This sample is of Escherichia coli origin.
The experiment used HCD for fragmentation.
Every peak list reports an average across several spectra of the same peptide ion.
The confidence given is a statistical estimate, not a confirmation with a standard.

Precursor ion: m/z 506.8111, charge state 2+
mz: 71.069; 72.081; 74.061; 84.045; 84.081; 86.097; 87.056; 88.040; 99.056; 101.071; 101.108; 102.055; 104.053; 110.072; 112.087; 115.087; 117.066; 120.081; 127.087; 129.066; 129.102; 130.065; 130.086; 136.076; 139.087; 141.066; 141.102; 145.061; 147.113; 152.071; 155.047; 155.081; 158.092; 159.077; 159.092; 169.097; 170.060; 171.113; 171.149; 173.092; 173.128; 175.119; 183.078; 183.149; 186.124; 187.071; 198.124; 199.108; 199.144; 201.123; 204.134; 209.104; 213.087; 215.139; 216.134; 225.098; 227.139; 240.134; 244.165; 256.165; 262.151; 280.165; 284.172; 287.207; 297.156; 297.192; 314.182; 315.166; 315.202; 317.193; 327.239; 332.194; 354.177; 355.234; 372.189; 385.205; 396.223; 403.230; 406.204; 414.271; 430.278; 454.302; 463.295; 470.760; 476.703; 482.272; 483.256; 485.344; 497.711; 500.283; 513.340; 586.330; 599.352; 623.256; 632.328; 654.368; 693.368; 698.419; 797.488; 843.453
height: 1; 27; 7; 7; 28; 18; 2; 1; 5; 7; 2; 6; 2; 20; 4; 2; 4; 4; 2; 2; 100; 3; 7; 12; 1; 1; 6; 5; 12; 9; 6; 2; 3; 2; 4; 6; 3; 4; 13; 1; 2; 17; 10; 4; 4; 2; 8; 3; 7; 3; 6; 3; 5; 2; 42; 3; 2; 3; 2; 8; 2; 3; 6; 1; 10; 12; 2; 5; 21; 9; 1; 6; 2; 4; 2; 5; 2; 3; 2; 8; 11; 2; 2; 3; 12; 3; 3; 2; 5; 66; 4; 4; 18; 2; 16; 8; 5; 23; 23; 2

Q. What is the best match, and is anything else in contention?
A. SKVVVPAQGK (99%)

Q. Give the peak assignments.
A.
- y1-H2O, 129.102
- y5, 500.283
- b2, 216.134
- imm(K-NH3), 84.081
- imm(V), 72.081
- y8, 797.488
- y7, 698.419
- b3, 315.202
- y6, 599.352
- y1, 147.113
- b3-H2O, 297.192
- int PAQ, 297.156
- b2-H2O, 198.124
- b4, 414.271
- y1-NH3, 130.086
- imm(Q-NH3), 84.045
- imm(Q), 101.071
- y3, 332.194
- y2, 204.134
- y3-NH3, 315.166
- b5, 513.340
- y2-H2O, 186.124
- b2-NH3, 199.108
- y5-NH3, 483.256
- y4, 403.230
- int PAQG, 354.177
- y3-H2O, 314.182
- y9++, 463.295
- int VPAQ, 396.223
- a5, 485.344
- imm(K), 101.108
- a3, 287.207
- int KVV, 327.239

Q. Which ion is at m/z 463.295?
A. That peak, m/z 463.295, is y9++: the last 9 residues (KVVVPAQGK), charge 2+.

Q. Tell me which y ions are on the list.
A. y1, y2, y3, y4, y5, y6, y7, y8 and y9.